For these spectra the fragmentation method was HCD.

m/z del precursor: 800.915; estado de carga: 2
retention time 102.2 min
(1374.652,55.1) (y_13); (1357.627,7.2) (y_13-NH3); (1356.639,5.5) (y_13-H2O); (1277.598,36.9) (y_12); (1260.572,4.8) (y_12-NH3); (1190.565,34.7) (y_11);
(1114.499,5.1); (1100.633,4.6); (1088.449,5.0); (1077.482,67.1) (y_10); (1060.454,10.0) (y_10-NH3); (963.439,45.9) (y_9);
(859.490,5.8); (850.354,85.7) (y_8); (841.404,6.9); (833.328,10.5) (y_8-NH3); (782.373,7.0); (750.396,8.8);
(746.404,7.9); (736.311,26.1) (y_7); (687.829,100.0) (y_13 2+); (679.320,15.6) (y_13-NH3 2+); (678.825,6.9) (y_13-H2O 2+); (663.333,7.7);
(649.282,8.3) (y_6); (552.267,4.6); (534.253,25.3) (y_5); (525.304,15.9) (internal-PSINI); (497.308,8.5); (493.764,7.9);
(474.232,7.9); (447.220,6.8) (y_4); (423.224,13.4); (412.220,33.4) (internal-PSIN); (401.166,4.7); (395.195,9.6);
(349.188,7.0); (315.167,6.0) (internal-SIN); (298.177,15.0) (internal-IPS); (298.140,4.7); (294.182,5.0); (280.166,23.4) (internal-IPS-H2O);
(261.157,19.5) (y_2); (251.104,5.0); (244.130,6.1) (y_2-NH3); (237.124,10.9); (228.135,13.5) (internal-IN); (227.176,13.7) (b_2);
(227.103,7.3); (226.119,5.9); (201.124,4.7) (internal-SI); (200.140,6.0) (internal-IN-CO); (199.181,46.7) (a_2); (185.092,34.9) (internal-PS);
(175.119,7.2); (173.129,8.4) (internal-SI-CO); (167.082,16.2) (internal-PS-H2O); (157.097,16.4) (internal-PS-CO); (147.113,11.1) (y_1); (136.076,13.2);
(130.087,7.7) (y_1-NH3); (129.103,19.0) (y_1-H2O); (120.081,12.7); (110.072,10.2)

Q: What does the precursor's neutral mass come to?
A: The calculation (m/z − 1.00728) × 2 returns 1599.815 Da.

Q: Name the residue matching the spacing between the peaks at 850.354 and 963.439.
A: Gap 113.085: leucine or isoleucine (L/I), residue mass 113.084.

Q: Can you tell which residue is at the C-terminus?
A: Lysine (K).

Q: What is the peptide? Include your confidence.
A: LIPSININSDSGENK [very high]

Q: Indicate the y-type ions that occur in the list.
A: y1, y2, y4, y5, y6, y7, y8, y9, y10, y11, y12 and y13.

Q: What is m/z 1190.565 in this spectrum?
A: Assignment for m/z 1190.565: y_11, i.e. the last 11 residues (ININSDSGENK), charge 1+.

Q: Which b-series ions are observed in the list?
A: b2.